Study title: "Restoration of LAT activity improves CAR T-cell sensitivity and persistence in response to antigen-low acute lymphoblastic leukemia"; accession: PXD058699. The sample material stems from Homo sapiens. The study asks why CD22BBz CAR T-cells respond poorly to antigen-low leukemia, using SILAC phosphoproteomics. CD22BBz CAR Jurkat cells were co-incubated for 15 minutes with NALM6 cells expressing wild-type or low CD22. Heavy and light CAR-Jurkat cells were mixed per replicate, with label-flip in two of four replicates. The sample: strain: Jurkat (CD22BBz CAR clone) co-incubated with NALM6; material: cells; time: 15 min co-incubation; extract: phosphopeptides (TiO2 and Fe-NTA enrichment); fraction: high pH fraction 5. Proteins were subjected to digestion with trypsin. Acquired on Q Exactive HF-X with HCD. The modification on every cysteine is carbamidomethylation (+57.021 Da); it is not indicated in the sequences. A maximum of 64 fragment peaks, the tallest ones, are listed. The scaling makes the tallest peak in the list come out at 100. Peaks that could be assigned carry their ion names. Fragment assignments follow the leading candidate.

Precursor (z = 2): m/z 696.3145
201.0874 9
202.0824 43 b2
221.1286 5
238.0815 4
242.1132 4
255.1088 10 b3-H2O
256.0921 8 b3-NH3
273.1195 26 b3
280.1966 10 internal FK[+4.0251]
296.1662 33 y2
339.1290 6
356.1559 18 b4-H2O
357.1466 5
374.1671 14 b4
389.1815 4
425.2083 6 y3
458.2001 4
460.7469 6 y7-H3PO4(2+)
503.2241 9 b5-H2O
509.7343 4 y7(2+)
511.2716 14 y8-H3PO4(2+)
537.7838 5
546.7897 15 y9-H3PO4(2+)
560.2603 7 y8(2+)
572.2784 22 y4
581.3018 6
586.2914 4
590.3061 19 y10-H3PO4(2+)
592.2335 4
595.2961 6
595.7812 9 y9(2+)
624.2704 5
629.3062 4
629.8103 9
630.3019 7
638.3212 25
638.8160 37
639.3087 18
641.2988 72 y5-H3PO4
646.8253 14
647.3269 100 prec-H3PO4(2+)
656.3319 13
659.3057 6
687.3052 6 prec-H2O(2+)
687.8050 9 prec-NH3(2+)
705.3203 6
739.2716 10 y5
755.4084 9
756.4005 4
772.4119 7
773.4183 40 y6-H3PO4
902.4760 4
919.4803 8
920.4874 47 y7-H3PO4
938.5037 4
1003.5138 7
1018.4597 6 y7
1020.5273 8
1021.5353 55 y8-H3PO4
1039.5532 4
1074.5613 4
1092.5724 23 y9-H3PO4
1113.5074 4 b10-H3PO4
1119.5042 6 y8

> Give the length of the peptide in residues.
Peptide length = 11 residues.

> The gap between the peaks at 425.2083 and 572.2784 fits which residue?
gap=147.0701; residue=phenylalanine (F); residue mass=147.0684

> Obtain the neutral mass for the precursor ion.
It comes to 1390.614 Da, via (m/z − 1.00728) × 2.

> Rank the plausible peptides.
NSATFK[+4.0251]S[+79.9663]FEDR[+6.0201], very strong

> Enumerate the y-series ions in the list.
y2, y3, y4, y5, y7, y8 and y9.

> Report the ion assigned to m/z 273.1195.
m/z: 273.1195 | Ion: b3 | Description: the first 3 residues (NSA), charge 1+